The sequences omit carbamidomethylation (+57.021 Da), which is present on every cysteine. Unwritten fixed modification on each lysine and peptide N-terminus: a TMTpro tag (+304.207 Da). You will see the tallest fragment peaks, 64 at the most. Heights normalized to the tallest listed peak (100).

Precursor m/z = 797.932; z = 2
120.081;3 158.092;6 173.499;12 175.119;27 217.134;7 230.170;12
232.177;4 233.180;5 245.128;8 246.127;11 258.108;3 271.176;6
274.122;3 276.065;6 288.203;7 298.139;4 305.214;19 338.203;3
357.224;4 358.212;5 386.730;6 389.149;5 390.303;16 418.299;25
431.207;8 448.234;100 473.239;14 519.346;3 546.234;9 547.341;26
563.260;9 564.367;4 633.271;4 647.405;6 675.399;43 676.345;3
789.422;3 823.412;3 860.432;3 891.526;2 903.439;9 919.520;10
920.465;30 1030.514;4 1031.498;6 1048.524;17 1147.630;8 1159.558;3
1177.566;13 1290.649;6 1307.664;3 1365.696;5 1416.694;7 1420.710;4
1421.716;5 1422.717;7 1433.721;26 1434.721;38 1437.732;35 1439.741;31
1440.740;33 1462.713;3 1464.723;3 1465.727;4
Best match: LEQPFIDCIR
Match confidence: 99%
Runners-up: none
Elemental formula: C65[13C]7H116N16[15N]2O20S
Calculated monoisotopic mass: 1593.8510 Da
Intensity explained: 65%
Protein match: Prolyl endopeptidase-like (Prepl, Q5HZA6)
Taxon: Rattus norvegicus
Precursor neutral mass: 1593.849 Da
Residues the ladder does not order: none
Explained peaks: 448.234 y3+ | 675.399 b3+ | 920.465 y7+ | 175.119 y1+ | 547.341 b2+ | 418.299 b1+ | 305.214 intact tag | 1048.524 y8+ | 390.303 a1+ | 473.239 internal PFID | 1177.566 y9+ | 246.127 internal CI-CO | 919.520 b5+ | 903.439 y7-NH3+ | 563.260 y4+ | 546.234 y4-NH3+ | 1147.630 b7+ | 245.128 internal PF | 431.207 y3-NH3+ | 217.134 internal PF-CO | 288.203 y2+ | 1031.498 y8-NH3+ | 158.092 y1-NH3+ | 271.176 y2-NH3+ | 276.065 internal DC | 647.405 a3+ | 389.149 internal IDC | 358.212 internal PFI | 633.271 internal PFIDC | 1030.514 y8-H2O+ | 258.108 internal EQ | 274.122 internal CI | 519.346 a2+ | 1307.664 b8+ | 676.345 y5+ | 789.422 prec-NH3++ | 823.412 y6+ | 120.081 imm(F) | 1159.558 y9-H2O+ | 891.526 a5+

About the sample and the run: The specimen is from Rattus norvegicus. The sample: material: whole brain. Enzymatic digestion was performed using trypsin. Instrument: Orbitrap Fusion; fragmentation: HCD.